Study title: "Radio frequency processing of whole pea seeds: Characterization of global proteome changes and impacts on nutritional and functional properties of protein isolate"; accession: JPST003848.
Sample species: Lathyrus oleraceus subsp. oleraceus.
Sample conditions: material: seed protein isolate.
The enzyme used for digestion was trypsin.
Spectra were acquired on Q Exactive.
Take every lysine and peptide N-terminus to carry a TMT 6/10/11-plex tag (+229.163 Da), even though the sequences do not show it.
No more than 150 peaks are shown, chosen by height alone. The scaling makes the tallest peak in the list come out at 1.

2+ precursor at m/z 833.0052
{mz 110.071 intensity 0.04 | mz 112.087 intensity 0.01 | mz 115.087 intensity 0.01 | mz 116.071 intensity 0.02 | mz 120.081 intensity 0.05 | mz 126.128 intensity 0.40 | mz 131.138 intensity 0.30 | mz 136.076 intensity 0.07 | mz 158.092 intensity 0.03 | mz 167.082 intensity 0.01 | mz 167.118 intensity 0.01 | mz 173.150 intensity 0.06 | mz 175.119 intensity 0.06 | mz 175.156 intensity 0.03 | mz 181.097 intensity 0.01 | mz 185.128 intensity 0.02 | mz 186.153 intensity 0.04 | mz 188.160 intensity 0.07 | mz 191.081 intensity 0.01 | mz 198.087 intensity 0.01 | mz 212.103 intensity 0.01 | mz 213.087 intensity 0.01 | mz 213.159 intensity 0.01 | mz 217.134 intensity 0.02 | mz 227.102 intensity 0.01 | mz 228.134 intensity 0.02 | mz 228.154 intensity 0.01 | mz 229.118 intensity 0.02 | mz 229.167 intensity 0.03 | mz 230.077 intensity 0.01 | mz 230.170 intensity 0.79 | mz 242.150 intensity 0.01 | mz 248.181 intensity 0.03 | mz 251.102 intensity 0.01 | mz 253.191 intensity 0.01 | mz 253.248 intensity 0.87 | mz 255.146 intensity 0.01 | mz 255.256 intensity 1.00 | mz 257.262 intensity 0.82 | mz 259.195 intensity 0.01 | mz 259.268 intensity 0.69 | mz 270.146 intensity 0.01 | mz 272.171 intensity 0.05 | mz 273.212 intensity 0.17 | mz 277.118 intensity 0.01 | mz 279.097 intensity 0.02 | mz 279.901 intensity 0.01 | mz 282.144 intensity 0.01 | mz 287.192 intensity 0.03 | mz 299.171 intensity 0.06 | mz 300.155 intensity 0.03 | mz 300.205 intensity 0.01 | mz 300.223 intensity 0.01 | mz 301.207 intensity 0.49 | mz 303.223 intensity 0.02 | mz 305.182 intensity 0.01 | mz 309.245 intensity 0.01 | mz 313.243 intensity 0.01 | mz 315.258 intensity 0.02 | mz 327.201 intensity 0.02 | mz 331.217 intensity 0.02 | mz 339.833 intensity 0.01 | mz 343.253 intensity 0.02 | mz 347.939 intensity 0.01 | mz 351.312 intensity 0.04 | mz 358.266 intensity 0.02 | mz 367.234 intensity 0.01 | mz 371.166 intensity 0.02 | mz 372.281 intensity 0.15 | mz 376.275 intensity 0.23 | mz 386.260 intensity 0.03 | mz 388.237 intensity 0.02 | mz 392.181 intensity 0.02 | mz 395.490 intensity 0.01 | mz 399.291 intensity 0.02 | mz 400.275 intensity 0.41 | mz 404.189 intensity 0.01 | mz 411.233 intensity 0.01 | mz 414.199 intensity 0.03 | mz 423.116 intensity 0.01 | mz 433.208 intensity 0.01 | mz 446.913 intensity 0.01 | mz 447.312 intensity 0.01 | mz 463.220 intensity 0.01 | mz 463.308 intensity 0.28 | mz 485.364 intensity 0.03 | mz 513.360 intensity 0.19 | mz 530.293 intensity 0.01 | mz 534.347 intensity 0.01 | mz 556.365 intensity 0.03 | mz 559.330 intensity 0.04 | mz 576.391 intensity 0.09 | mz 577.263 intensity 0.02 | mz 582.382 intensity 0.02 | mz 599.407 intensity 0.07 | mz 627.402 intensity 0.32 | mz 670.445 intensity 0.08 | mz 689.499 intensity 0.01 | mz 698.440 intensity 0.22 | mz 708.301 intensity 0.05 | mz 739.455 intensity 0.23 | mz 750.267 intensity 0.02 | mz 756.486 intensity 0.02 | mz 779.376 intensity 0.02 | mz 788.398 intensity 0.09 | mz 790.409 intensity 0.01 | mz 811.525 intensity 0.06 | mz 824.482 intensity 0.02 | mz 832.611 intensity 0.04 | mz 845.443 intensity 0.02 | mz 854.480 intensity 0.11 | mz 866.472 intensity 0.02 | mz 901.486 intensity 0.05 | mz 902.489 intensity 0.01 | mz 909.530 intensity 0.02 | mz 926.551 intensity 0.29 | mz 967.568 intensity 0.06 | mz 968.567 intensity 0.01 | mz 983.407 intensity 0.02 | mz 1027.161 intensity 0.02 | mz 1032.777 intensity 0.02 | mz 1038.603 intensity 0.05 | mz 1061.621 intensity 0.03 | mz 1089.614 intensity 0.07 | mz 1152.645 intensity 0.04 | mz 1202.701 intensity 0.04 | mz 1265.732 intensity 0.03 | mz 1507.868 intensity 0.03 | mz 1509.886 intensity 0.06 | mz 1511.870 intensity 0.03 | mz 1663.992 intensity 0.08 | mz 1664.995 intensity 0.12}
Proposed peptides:
* AVLNAIDYISK | very strong
Modifications: only the fixed ones; Molecular formula: C71[13C]8H131N15[15N]2O21; Precursor error: +2.6 ppm; From protein: Formamidase (KIW84_042526, A0A9D4XB55); Location: 359-369; Precursor neutral mass: 1663.996 Da; Residues whose order the peaks leave open: none
Annotated peaks:
* 376.275 = y1+
* 463.308 = y2+
* 576.391 = y3+
* 739.455 = y4+
* 854.480 = y5+
* 967.568 = y6+
* 1038.603 = y7+
* 1152.645 = y8+
* 1265.732 = y9+
* 301.207 = b1+
* 400.275 = b2+
* 513.360 = b3+
* 627.402 = b4+
* 698.440 = b5+
* 811.525 = b6+
* 926.551 = b7+
* 1089.614 = b8+
* 1202.701 = b9+
* 358.266 = y1-H2O+
* 909.530 = b7-NH3+
* 273.212 = a1+
* 372.281 = a2+
* 485.364 = a3+
* 599.407 = a4+
* 670.445 = a5+
* 1061.621 = a8+
* 824.482 = p-NH3++
* 1664.995 = p+
* 299.171 = LNA internal
* 300.155 = AID internal
* 327.201 = VLN internal
* 392.181 = IDY internal
* 414.199 = NAID internal
* 463.220 = AIDY internal
* 136.076 = imm(Y)
* 230.170 = intact tag
* 126.128 = reporter ion
* 131.138 = reporter ion
* 968.567 = y6+ M+1